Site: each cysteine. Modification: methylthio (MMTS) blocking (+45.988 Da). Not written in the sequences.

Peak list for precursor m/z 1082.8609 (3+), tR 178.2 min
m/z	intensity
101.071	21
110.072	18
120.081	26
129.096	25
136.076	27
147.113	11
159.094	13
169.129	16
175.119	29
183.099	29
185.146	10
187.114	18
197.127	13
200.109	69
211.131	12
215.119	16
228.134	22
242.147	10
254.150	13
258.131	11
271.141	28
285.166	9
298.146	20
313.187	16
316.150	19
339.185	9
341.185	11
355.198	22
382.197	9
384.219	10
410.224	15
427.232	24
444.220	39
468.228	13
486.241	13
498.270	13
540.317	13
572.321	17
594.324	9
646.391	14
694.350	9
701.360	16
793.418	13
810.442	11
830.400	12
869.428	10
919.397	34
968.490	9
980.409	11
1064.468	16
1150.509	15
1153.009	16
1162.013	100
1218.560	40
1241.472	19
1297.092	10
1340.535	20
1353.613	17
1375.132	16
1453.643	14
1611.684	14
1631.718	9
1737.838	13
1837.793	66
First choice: AAQAGVGVGDWVLYIDGESTGTMTHIEAQNR
Conf.: tentative
Observed mass: 3245.561 Da
Peak identities: 101.07 Q immonium; 110.07 H immonium; 136.08 Y immonium; 159.09 W immonium; 175.12 y1; 271.14 b3; 498.27 b6; 694.35 b9-NH3; 968.49 y8; 1297.09 y23++; 1375.13 y25++; 1631.72 y15

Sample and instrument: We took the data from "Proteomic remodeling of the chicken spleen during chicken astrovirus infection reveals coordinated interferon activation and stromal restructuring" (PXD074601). Organism of origin: Gallus gallus. Recorded for this sample: strain: specific-pathogen-free White Leghorn; material: spleen; time: 4 days post-infection. Proteins were cut into peptides with trypsin. For these measurements the instrument was Q Exactive.